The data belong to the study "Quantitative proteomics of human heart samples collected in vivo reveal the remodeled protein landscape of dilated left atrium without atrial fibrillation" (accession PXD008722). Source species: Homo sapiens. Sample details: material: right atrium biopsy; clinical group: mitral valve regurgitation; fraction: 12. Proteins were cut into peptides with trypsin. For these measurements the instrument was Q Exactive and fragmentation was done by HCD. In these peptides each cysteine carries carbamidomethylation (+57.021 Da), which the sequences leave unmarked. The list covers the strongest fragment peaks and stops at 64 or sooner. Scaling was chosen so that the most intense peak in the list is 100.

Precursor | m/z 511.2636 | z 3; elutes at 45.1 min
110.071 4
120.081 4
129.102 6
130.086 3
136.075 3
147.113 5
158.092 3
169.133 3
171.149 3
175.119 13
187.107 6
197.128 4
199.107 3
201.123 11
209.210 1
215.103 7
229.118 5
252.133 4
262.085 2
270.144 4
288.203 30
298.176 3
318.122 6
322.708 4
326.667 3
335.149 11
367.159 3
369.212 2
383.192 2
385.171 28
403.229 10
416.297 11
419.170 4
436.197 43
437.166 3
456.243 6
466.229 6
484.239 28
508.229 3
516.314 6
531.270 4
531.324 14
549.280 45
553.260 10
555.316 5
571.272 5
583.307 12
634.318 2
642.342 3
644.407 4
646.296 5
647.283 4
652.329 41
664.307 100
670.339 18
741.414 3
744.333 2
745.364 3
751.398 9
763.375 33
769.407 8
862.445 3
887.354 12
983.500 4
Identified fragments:
175.119  y_1
335.149  y_2
436.197  y_3
549.280  y_4
664.307  y_5
763.375  y_6
862.445  y_7
197.128  b_2
298.176  b_3
369.212  b_4
484.239  b_5
583.307  b_6
670.339  b_7
769.407  b_8
983.500  b_10
158.092  y_1-NH3
318.122  y_2-NH3
419.170  y_3-NH3
531.270  y_4-H2O
646.296  y_5-H2O
647.283  y_5-NH3
745.364  y_6-H2O
466.229  b_5-H2O
652.329  b_7-H2O
751.398  b_8-H2O
169.133  a_2
456.243  a_5
555.316  a_6
642.342  a_7
741.414  a_8
187.107  int(VS)
199.107  int(PT)
201.123  int(DL-CO)
215.103  int(N(+0.98)V)
229.118  int(DL)
252.133  int(PTA-H2O)
262.085  int(TC)
270.144  int(PTA)
385.171  int(PTAN(+0.98))
571.272  int(PTAN(+0.98)VS)
Candidate peptides:
#1 VPTAN(+0.98)VSVVDLTCR, secure
Modified residues: deamidation on N5
Monoisotopic mass: 1530.7712 Da
Precursor error: -1.4 ppm
Matched intensity: 77%
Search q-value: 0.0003
Precursor neutral mass: 1530.769 Da